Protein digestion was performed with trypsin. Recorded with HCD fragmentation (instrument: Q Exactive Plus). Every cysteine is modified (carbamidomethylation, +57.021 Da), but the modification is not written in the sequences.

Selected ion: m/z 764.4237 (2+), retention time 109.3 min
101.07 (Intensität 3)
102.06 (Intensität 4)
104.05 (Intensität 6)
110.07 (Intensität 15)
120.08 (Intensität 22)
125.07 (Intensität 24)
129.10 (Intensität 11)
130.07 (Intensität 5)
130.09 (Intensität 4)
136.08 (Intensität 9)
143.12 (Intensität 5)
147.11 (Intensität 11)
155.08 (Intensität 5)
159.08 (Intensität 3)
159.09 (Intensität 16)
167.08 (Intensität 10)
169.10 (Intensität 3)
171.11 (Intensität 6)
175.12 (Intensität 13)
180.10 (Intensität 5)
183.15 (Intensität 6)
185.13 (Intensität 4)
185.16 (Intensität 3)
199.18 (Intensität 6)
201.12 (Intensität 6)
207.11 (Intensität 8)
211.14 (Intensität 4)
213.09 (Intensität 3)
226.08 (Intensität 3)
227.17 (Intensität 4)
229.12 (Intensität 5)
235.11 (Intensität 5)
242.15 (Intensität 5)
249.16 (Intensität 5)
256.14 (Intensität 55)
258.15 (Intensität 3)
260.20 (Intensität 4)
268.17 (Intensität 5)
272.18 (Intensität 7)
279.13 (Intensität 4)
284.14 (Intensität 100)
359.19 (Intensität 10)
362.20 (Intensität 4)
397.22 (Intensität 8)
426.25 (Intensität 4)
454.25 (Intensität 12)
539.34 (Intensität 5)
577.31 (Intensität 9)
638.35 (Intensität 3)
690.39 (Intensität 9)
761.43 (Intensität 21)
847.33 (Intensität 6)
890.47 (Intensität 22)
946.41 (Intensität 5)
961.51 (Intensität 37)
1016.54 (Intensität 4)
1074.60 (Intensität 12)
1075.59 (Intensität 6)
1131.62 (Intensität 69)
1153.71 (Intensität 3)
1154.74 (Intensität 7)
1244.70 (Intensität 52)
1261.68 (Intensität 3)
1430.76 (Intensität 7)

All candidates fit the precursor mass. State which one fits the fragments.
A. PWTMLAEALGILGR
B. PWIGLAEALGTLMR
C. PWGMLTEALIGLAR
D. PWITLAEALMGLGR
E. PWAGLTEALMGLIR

(B)

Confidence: near certain, 99%
Labelled peaks:
- 102.06: imm E
- 104.05: imm M
- 143.12: internal IG-CO
- 159.09: imm W
- 171.11: internal IG
- 175.12: y1
- 185.13: internal LA
- 242.15: internal GLA
- 256.14: a2
- 284.14: b2
- 397.22: b3
- 426.25: a4
- 454.25: b4
- 577.31: y5
- 690.39: y6
- 761.43: y7
- 890.47: y8
- 961.51: y9
- 1074.60: y10
- 1131.62: y11
- 1244.70: y12